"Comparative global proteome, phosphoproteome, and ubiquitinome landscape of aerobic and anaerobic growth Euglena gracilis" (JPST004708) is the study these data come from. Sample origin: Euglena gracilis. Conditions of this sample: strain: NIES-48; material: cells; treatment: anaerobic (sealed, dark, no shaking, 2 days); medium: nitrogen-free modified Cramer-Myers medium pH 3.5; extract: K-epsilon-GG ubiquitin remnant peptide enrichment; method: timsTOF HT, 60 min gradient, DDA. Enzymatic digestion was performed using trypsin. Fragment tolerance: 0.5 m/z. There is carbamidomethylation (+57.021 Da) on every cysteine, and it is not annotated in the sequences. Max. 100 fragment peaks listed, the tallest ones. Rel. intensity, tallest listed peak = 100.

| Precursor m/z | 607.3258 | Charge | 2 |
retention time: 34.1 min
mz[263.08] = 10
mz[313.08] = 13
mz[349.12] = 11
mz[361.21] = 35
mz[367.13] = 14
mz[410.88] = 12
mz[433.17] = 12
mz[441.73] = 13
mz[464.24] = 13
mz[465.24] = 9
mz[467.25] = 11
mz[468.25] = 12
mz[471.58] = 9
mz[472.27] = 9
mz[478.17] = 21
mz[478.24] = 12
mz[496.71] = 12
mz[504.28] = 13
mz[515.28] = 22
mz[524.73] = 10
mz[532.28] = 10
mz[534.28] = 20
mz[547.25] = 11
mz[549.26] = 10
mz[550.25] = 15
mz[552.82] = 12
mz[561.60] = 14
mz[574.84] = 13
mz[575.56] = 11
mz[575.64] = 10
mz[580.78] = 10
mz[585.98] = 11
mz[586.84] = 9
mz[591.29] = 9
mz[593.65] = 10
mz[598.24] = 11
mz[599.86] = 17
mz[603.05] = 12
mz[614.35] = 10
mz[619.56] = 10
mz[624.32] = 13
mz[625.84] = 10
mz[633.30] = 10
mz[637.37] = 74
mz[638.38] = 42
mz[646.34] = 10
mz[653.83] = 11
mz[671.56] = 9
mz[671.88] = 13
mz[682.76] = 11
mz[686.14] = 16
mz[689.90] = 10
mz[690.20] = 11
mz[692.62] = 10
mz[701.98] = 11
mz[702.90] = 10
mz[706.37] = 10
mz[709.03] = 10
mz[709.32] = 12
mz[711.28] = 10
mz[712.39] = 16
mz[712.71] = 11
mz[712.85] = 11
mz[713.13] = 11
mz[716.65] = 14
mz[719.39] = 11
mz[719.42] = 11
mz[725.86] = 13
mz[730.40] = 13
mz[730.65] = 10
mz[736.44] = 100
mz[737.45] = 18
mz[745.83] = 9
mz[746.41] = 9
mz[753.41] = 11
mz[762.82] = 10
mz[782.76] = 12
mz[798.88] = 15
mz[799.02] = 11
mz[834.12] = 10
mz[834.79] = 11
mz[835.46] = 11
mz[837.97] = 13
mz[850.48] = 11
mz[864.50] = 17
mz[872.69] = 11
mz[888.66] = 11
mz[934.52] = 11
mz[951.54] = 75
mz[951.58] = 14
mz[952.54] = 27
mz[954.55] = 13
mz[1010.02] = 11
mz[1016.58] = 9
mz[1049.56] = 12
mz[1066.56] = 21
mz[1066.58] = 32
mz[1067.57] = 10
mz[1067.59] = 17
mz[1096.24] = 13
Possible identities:
  FDSQVYILTK, very high, 99%
Mods: none; Molecular formula: C57H88N12O17; Precursor error: -1.6 ppm; Share of listed intensity explained: 28%; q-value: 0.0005; Order not fixed by the main ion series: Y6-I7, L8-K10
Matched peaks: 263.08 is b2, 361.21 is y3, 478.17 is b4, 598.24 is precursor-H2O^2, 637.37 is y5, 736.44 is y6, 737.45 is y6+i, 864.50 is y7, 934.52 is y8-NH3, 951.54 is y8, 1049.56 is b9-H2O or y9-NH3, 1066.58 is y9